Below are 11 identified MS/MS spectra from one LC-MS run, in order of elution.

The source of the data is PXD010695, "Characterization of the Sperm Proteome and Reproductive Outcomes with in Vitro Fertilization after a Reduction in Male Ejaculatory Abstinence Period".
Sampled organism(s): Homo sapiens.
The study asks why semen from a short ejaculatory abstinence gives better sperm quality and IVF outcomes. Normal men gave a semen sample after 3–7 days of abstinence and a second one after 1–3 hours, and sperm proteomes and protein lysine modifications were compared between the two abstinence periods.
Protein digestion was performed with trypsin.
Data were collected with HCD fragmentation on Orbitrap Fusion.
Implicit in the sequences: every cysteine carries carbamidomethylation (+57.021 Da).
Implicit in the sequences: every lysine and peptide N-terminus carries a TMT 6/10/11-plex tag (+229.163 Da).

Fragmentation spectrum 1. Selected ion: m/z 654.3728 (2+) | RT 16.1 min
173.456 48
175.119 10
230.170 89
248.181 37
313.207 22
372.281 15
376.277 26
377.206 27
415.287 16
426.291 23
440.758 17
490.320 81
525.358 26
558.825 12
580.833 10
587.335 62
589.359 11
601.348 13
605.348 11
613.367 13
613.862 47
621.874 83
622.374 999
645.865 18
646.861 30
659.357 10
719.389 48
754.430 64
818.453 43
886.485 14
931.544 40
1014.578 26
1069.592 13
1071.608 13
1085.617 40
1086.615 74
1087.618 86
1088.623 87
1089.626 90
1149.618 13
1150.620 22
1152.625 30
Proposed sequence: M(ox)LVNDNK (0.90)
Share of listed intensity explained: 64%
Protein: EF-hand domain-containing protein 1 (EFHC1, Q5JVL4)
Position in protein: 412-418
Interpreted peaks: precursor-64^2 (622.374) | whole tag (230.170) | y2 (490.320) | b5-64 (754.430) | y3-18 (587.335) | y4 (719.389) | y5 (818.453) | y6 (931.544) | b1 (377.206) | b3-64 (525.358) | y1 (376.277) | b2-64 (426.291) | precursor-17^2 (645.865) | y3 (605.348) | b3 (589.359)

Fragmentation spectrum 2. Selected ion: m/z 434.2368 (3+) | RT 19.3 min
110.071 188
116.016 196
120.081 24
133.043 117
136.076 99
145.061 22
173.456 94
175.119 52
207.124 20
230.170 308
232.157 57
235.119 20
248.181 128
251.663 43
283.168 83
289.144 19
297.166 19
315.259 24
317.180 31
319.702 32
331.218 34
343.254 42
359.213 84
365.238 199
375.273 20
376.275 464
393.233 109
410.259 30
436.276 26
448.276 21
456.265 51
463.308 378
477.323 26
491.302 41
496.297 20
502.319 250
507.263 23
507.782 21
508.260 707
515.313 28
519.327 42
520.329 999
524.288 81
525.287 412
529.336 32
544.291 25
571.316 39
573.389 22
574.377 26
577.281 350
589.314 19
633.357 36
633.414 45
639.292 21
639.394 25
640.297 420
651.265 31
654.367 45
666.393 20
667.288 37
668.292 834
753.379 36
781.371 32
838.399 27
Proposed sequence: YDCLGSK (0.99)
Share of listed intensity explained: 66%
Protein: Outer dense fiber protein 1 (ODF1, Q14990)
Position in protein: 158-164
Interpreted peaks: y3 (520.329) | b3 (668.292) | b2 (508.260) | y1 (376.275) | a3 (640.297) | y2 (463.308) | whole tag (230.170) | y3-18 (502.319) | a1 (365.238) | Imm-C(cam) (133.043) | b1 (393.233) | Imm-Y (136.076) | y2^2 (232.157) | y4 (633.414) | y3-18^2 (251.663) | a4 (753.379) | b4 (781.371) | b5 (838.399) | int(GS) (145.061)

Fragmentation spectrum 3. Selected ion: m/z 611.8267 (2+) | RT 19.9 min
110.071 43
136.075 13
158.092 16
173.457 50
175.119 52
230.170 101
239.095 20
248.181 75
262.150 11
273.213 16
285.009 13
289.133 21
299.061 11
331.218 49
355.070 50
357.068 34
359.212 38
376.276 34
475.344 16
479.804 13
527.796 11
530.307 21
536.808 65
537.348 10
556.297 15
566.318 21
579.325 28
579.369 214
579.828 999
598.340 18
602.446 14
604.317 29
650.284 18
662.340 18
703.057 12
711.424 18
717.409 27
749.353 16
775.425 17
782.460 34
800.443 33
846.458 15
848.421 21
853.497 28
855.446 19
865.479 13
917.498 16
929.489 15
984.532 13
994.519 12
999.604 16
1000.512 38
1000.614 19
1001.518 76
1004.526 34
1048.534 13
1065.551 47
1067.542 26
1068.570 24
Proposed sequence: EM(ox)GVIAAMR (0.90)
Share of listed intensity explained: 55%
Protein: Cold shock domain-containing protein E1 (CSDE1, O75534)
Position in protein: 349-357
Interpreted peaks: precursor-64^2 (579.828) | whole tag (230.170) | y1 (175.119) | a1 (331.218) | b1 (359.212) | b6-64 (782.460) | y8-64 (800.443) | b7-64 (853.497) | y7 (717.409) | y2-17 (289.133) | b5-64 (711.424) | b4-64 (598.340) | b4 (662.340) | b5 (775.425) | b7 (917.498) | y1-17 (158.092) | b6 (846.458) | b8 (1048.534)

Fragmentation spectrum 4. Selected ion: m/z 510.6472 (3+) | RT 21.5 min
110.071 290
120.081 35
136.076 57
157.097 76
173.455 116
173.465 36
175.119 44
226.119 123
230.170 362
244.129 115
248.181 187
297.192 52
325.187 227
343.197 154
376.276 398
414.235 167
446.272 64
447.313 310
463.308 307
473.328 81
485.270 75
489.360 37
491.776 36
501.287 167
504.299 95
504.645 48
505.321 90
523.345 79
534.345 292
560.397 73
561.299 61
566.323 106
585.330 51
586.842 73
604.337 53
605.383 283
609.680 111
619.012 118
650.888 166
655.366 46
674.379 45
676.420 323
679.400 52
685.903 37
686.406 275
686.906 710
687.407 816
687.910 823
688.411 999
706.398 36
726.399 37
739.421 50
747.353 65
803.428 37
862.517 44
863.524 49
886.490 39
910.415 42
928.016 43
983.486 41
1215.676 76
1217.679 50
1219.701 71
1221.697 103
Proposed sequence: GKFSEFK (0.90)
Share of listed intensity explained: 11%
Protein: POC1 centriolar protein homolog B (POC1B, Q8TC44)
Position in protein: 93-99
Interpreted peaks: y1 (376.276) | whole tag (230.170) | b5^2 (504.299) | y2 (523.345) | y4 (739.421) | precursor-18^3 (504.645) | y5 (886.490) | Imm-F (120.081)

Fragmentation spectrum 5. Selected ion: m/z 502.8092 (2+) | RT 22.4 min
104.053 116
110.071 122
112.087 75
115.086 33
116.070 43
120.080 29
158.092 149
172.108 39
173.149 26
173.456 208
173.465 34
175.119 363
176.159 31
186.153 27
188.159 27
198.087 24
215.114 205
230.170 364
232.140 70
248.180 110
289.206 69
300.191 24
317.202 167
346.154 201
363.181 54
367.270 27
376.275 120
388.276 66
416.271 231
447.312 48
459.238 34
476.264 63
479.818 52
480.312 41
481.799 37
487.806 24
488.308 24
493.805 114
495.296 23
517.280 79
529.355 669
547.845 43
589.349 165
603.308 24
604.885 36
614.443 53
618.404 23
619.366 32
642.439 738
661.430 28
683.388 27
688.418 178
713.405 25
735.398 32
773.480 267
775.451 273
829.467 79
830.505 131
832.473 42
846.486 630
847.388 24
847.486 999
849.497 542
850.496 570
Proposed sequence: SVLIMGR (0.99)
Share of listed intensity explained: 49%
Protein: Glutamine--fructose-6-phosphate aminotransferase [isomerizing] 1 (GFPT1, Q06210)
Position in protein: 557-563
Interpreted peaks: b4 (642.439) | b3 (529.355) | whole tag (230.170) | y1 (175.119) | b5 (773.480) | b2 (416.271) | y2-17 (215.114) | y3-17 (346.154) | y6 (688.418) | b1 (317.202) | y5 (589.349) | y1-17 (158.092) | b6 (830.505) | Imm-M (104.053) | precursor-18^2 (493.805) | Imm-R-17 (112.087) | y2 (232.140) | a1 (289.206) | a2 (388.276) | y4 (476.264) | y3 (363.181) | a4 (614.443) | y4-17 (459.238)

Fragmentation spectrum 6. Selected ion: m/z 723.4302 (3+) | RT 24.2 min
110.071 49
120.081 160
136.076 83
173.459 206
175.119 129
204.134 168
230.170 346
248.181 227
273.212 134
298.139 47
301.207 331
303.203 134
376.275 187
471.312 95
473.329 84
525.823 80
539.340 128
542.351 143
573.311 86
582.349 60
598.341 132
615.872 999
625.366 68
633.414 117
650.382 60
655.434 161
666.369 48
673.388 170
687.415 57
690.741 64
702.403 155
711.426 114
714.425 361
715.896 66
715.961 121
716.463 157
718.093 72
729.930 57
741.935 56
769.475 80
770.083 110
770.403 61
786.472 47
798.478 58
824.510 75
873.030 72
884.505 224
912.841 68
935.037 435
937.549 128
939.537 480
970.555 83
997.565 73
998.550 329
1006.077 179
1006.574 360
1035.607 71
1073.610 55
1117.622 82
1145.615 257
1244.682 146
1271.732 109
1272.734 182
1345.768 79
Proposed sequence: APAEILNGKEISAQIR (0.90)
Share of listed intensity explained: 24%
Protein: C-1-tetrahydrofolate synthase, cytoplasmic (MTHFD1, P11586)
Position in protein: 2-17
Interpreted peaks: y9^2 (615.872) | whole tag (230.170) | b1 (301.207) | a1 (273.212) | b4 (598.341) | y1 (175.119) | b5 (711.426) | b6 (824.510) | y6 (687.415) | int(PAE) (298.139)

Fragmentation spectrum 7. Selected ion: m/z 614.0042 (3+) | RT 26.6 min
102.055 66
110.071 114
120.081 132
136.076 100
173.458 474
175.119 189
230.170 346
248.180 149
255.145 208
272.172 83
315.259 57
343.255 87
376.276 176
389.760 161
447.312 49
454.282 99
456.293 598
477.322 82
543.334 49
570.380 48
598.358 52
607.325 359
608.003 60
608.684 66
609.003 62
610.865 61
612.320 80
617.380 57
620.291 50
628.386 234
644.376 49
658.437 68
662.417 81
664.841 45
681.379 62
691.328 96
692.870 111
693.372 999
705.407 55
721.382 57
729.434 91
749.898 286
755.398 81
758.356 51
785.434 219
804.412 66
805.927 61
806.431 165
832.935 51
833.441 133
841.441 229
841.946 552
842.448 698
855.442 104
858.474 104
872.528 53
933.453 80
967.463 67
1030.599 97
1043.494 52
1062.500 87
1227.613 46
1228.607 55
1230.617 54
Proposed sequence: TCEALEEVFKR (0.90)
Share of listed intensity explained: 18%
Protein: Protein phosphatase 1 regulatory subunit 37 (PPP1R37, O75864)
Position in protein: 123-133
Interpreted peaks: whole tag (230.170) | y1 (175.119) | y4^2 (389.760) | Imm-F (120.081) | y5^2 (454.282) | b4 (691.328) | b7 (1062.500) | y3-17 (662.417) | y10^2 (755.398) | b6 (933.453) | Imm-E (102.055) | b5 (804.412) | y8^2 (610.865) | precursor-18^3 (608.003) | b3 (620.291)

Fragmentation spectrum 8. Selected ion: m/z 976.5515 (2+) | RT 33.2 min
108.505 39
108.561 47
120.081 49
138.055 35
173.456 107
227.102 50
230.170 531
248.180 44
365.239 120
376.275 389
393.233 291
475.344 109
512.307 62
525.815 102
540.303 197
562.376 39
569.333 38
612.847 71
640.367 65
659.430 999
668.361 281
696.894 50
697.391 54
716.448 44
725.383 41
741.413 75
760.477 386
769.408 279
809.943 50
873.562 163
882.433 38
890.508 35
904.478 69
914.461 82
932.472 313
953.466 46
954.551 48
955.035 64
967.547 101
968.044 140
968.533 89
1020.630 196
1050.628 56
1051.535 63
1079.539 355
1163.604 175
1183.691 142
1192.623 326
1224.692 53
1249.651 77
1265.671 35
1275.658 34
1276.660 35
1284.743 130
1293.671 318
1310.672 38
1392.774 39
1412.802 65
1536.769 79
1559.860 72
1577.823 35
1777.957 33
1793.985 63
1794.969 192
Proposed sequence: YFQTYFLTPSVK (0.99)
Share of listed intensity explained: 76%
Protein: Guanine nucleotide-binding protein-like 1 (GNL1, P36915)
Position in protein: 397-408
Interpreted peaks: y4 (659.430) | whole tag (230.170) | y1 (376.275) | y5 (760.477) | b6 (1079.539) | b7 (1192.623) | b8 (1293.671) | b5 (932.472) | b1 (393.233) | b3 (668.361) | b4 (769.408) | b2 (540.303) | y7 (1020.630) | y6 (873.562) | y8 (1183.691) | precursor-17^2 (968.044) | y9 (1284.743) | a1 (365.239) | y2 (475.344) | precursor-18^2 (967.547) | b5-18 (914.461) | a4 (741.413) | y11 (1559.860) | a5 (904.478) | a3 (640.367) | y10 (1412.802) | a2 (512.307) | Imm-F (120.081) | y3 (562.376) | b8-18 13C (1276.660) | a8 (1265.671) | b8-18 (1275.658)

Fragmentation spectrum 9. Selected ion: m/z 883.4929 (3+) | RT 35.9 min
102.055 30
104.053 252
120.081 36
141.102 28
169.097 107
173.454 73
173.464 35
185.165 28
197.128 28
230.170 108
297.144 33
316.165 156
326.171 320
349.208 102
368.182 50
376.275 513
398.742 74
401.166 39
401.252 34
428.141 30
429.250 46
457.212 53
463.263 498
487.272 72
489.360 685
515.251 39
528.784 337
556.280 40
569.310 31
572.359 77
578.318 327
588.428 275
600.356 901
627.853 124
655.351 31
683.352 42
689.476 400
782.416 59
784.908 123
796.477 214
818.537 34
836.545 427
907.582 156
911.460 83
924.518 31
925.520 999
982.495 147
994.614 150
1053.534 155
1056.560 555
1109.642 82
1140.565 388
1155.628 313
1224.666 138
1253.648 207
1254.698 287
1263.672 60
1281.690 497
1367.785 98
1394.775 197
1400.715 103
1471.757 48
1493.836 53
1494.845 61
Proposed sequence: AEGIPVEMVVIGDDSAFTVLK (0.99)
Share of listed intensity explained: 70%
Protein: Triokinase/FMN cyclase (TKFC, Q3LXA3)
Position in protein: 127-147
Interpreted peaks: b7 (925.520) | b4 (600.356) | y2 (489.360) | b8 (1056.560) | y1 (376.275) | y10 (1281.690) | y5 (836.545) | y4 (689.476) | int(PVE) (326.171) | b9 (1155.628) | b10 (1254.698) | y3 (588.428) | Imm-M (104.053) | b6 (796.477) | y11 (1394.775) | y6 (907.582) | y7 (994.614) | y9 (1224.666) | whole tag (230.170) | b11 (1367.785) | y8 (1109.642) | a4 (572.359) | b3 (487.272) | y12 13C (1494.845) | y10-18 (1263.672) | y12 (1493.836) | int(PVEM) (457.212) | int(PVEMV) (556.280) | int(IGDD) (401.166) | Imm-F (120.081) | y5-18 (818.537) | int(PVEMVV) (655.351) | Imm-E (102.055) | int(PV) (197.128)

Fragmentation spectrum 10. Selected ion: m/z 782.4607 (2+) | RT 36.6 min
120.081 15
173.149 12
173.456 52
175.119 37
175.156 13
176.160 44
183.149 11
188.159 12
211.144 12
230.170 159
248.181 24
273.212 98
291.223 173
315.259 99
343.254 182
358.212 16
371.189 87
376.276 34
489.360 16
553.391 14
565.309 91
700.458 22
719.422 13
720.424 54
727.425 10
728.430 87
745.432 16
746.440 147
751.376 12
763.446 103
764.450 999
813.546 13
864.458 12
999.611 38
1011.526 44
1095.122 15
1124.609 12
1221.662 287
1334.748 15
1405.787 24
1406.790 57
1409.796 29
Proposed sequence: LPIFIADAFTAR (0.99)
Share of listed intensity explained: 36%
Protein: Phenazine biosynthesis-like domain-containing protein (PBLD, P30039)
Position in protein: 3-14
Interpreted peaks: y11 (1221.662) | b1 (343.254) | whole tag (230.170) | a1 (315.259) | y5 (565.309) | int(IADA) (371.189) | y9 (1011.526) | b7 (999.611) | y1 (175.119) | b4 (700.458) | int(PIF) (358.212) | Imm-F (120.081) | b3 (553.391) | b5 (813.546) | y7 (751.376) | y8 (864.458) | y10 (1124.609)

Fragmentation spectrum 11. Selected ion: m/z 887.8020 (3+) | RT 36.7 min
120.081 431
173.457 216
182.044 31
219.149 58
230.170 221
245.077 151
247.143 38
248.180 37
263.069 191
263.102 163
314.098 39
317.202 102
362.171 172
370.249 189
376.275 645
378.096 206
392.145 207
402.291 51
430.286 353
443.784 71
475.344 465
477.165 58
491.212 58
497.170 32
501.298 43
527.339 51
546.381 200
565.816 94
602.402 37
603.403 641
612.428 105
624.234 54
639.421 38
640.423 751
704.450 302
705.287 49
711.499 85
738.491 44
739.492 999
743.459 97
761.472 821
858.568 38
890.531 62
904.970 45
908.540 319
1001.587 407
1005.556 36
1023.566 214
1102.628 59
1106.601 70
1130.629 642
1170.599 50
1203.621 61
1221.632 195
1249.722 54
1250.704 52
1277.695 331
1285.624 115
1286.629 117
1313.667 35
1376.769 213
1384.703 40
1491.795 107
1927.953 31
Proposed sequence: SLPIVFDEFVDM(ox)DFGTGAVK (0.99)
Share of listed intensity explained: 89%
Protein: Valine--tRNA ligase (VARS1, P26640)
Position in protein: 572-591
Interpreted peaks: b5 (739.492) | y6 (761.472) | b4 (640.423) | y1 (376.275) | b8 (1130.629) | y4 (603.403) | y2 (475.344) | Imm-F (120.081) | b7 (1001.587) | b2 (430.286) | b9 (1277.695) | y7 (908.540) | y5 (704.450) | whole tag (230.170) | y8 (1023.566) | b10 (1376.769) | int(FDE) (392.145) | int(DM(ox)D) (378.096) | y3 (546.381) | y10-64 (1221.632) | int(DM(ox)) (263.069) | int(VFD) (362.171) | int(FD) (263.102) | int(DE) (245.077) | y10 13C (1286.629) | y10 (1285.624) | b11 (1491.795) | a4 (612.428) | b1 (317.202) | y6-18 (743.459) | a5 (711.499) | y9-64 (1106.601) | y7-18 (890.531) | a8 (1102.628) | int(VDM(ox)D) (477.165) | int(VF-28) (219.149) | int(VFDE) (491.212) | a2 (402.291) | b3 (527.339) | y9 (1170.599) | y11 (1384.703) | int(VF) (247.143) | y8-18 (1005.556)